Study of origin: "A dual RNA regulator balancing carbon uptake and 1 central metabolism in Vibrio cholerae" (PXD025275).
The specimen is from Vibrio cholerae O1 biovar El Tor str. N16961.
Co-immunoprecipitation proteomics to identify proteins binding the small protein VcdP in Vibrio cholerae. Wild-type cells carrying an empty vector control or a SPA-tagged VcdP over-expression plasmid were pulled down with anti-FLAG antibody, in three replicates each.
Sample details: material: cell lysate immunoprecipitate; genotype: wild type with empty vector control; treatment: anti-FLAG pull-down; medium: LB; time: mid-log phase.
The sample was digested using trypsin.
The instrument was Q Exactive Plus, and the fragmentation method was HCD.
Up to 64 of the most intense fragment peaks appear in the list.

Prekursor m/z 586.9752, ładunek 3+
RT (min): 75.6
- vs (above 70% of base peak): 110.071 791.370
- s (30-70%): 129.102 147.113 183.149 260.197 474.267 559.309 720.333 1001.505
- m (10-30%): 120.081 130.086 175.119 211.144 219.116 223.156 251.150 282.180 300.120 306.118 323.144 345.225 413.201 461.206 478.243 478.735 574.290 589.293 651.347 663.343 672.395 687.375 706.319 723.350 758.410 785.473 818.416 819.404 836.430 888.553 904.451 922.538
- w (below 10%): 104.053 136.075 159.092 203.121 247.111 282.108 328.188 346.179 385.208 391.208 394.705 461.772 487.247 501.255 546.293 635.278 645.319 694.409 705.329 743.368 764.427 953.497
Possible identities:
- M(+15.99)VVDLIAPIAMDEGLR [0.99]
PTMs: oxidation on M1
Molecular formula: C76H131N19O24S2
Monoisotopic mass: 1757.9056 Da
Precursor error: -1.0 ppm
Share of listed intensity explained: 35%
Bonds covered: 13 of 15
Measured neutral mass: 1757.904 Da
Peak identities:
104.05 imm. M
175.12 y(1)
219.12 a(2)
247.11 b(2)
282.18 b(3)-64
328.19 internal-VDL
345.23 y(3)
346.18 b(3)
461.21 b(4)
474.27 y(4)
501.26 y(9)(2+)
546.29 a(5)
574.29 b(5)
589.29 y(5)
687.38 b(6)
694.41 b(7)-64
720.33 y(6)
758.41 b(7)
791.37 y(7)
904.45 y(8)
1001.51 y(9)